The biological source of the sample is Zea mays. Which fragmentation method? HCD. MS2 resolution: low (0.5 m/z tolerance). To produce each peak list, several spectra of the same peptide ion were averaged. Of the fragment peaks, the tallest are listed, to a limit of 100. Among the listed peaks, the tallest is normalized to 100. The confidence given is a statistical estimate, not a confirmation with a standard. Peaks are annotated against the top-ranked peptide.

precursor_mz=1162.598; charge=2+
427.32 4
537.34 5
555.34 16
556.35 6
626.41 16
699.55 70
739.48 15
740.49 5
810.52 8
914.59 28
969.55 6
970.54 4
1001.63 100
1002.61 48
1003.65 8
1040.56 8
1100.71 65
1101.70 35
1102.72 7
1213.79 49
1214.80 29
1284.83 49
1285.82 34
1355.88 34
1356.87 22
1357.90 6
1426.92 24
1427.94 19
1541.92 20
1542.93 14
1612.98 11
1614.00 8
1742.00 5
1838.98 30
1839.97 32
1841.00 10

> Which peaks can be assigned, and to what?
427.32: y4-NH3; 555.34: a5; 699.55: y7; 810.52: y8-NH3; 914.59: y9; 969.55: b9; 970.54: b9 iso1; 1001.63: y10; 1002.61: y10 iso1; 1040.56: b10; 1100.71: y11; 1101.70: y11 iso1; 1213.79: y12; 1214.80: y12 iso1; 1284.83: y13; 1285.82: y13 iso1; 1355.88: y14; 1356.87: y14 iso1; 1426.92: y15; 1427.94: y15 iso1; 1541.92: y16; 1542.93: y16 iso1; 1612.98: y17; 1614.00: y17 iso1; 1742.00: y18; 1838.98: y19; 1839.97: y19 iso1

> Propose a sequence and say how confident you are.
AWDLPEADAAALVSSQPASGIVR [99%]

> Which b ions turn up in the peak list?
b9 and b10.